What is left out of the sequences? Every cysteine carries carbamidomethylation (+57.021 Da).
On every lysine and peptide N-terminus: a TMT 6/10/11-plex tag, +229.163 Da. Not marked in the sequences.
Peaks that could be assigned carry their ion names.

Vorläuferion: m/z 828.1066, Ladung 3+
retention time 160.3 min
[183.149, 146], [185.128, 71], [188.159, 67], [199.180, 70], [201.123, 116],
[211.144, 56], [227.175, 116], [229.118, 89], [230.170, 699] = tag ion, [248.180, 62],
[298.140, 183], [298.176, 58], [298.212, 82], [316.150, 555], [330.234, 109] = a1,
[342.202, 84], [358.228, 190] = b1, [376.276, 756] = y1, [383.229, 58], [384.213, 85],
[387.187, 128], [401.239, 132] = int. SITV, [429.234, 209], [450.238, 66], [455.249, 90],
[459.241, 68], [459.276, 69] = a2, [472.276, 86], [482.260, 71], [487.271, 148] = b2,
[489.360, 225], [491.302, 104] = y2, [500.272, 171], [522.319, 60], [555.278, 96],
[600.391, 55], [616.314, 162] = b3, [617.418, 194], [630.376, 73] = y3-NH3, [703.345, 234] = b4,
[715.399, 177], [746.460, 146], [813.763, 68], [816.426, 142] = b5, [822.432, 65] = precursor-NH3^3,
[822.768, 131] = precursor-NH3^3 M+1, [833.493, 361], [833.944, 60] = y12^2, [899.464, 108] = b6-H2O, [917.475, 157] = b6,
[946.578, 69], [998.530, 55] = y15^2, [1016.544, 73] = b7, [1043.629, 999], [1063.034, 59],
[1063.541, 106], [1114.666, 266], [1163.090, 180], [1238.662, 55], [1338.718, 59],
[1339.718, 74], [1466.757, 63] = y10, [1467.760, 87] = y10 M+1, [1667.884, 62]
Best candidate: QEESITVQTMMNTLRDK
Estimated probability: 99%
Precursor mass error: +0.3 ppm; Bonds covered: 9 of 16; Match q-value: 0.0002; From protein: Secernin-1 (SCRN1, Q12765); Location: 245-261; Protein's organism: Homo sapiens; Residues the ladder does not order: Q8-R15

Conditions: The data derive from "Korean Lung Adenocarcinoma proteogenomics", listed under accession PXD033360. Source species: Homo sapiens. Recorded for this sample: material: lung tissue; clinical group: never-smoker lung adenocarcinoma without EGFR or ALK alteration; extract: tryptic peptides, high-pH reversed-phase fraction, global proteome; fraction: 19. Proteins were digested with trypsin. Peptides were fragmented with HCD and the spectra were recorded on Q Exactive.